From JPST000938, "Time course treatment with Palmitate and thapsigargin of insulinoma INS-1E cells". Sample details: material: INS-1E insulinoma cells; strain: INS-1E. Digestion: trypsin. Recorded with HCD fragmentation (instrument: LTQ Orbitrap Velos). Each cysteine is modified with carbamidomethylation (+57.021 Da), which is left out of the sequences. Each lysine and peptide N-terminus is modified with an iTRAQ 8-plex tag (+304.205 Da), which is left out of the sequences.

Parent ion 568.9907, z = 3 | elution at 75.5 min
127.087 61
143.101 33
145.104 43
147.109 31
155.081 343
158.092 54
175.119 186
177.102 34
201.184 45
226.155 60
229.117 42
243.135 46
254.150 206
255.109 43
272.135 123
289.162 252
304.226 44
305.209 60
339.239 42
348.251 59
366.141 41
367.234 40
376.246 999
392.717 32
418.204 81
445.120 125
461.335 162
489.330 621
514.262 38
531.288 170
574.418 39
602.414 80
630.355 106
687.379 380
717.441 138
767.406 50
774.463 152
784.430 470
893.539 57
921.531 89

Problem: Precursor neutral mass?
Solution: 1703.950 Da, obtained as 3 × (m/z − 1.00728).

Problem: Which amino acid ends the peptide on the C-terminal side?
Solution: Arginine (R)

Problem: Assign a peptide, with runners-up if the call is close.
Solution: {"ALIDGFPGVLENR": 0.99}

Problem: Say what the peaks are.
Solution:
376.25 b1
489.33 b2
784.43 y7
687.38 y6
155.08 internal PG
289.16 y2
254.15 internal PGV
175.12 y1
531.29 y4
461.34 a2
774.46 b5
717.44 b4
272.14 y2-17
630.36 y5
921.53 b6
418.20 y3
602.41 b3
127.09 internal PG-28
305.21 cleaved tag
348.25 a1
893.54 a6
158.09 y1-17
767.41 y7-17
243.14 internal LE
229.12 internal ID
367.23 internal PGVL
574.42 a3
514.26 y4-17
392.72 y7^2

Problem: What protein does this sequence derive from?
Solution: Clavesin-1 (Clvs1, A6JFQ6, Rattus norvegicus), residues 121 to 133; it is shared, with other genes numbering 1.